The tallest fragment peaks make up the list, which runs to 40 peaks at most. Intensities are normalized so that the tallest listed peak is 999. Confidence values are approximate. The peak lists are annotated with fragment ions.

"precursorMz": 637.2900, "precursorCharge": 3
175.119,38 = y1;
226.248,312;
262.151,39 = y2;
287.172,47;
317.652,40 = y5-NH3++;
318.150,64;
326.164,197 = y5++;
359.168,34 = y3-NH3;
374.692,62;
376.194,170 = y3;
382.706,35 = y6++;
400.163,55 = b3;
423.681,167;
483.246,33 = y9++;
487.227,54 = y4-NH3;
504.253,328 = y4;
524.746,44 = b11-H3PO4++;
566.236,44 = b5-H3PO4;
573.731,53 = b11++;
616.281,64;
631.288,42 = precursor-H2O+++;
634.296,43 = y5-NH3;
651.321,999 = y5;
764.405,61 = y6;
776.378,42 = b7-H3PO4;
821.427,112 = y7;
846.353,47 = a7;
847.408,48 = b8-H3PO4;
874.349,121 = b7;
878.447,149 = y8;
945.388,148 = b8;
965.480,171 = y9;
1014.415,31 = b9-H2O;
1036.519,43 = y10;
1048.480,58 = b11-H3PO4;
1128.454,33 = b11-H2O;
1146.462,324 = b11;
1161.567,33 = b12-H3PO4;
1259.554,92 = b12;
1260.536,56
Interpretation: FDHPS[Phospho]PLASGGIFQNSR [0.99]
Modifications: phosphorylation on S5; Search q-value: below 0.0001; Measured neutral mass: 1908.848 Da

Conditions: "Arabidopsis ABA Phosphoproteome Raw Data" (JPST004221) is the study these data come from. Sample origin: Arabidopsis thaliana. The sample: strain: Col-0; genotype: wild type; material: root; treatment: abscisic acid (ABA); dose: 50 µM; time: 0 min; extract: phosphopeptide enrichment (HAMMOC). Protease: trypsin. Precursors were fragmented using HCD; instrument: Q Exactive.